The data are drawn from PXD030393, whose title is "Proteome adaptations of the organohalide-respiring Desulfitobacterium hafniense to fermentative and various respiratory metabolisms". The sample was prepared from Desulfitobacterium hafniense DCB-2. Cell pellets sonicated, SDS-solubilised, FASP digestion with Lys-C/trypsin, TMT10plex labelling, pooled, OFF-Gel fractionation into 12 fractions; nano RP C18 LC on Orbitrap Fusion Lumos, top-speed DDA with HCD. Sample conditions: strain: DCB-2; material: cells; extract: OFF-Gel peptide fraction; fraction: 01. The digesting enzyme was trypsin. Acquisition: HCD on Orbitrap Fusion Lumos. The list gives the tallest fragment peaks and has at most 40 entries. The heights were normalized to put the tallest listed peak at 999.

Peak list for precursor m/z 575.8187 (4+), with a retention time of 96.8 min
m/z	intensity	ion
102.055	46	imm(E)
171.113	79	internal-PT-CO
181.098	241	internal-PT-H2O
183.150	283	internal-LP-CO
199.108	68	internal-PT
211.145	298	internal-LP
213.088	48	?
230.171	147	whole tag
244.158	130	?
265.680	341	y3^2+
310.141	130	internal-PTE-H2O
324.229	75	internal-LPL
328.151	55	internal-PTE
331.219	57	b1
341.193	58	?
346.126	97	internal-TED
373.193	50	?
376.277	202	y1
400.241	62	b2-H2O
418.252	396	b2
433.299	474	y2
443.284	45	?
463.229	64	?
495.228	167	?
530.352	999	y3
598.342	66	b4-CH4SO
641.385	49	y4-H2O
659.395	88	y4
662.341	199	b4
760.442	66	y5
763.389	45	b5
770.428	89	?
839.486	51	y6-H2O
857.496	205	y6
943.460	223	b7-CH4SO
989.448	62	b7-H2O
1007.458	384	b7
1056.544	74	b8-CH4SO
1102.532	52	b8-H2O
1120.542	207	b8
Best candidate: [TMT6plex]-TSPM[Oxidation]TEDLPLLPTEPGK[TMT6plex]
Estimated confidence: 0.80
Competing matches: [TMT6plex]-TSP[Oxidation]MTEDLPLLPTEPGK[TMT6plex], probability 0.20
Same sequence; the site is what is uncertain.
From protein: Aspartate--tRNA(Asp/Asn) ligase (aspS, B8FQR6); Protein positions: 453-469; Measured neutral mass: 2299.246 Da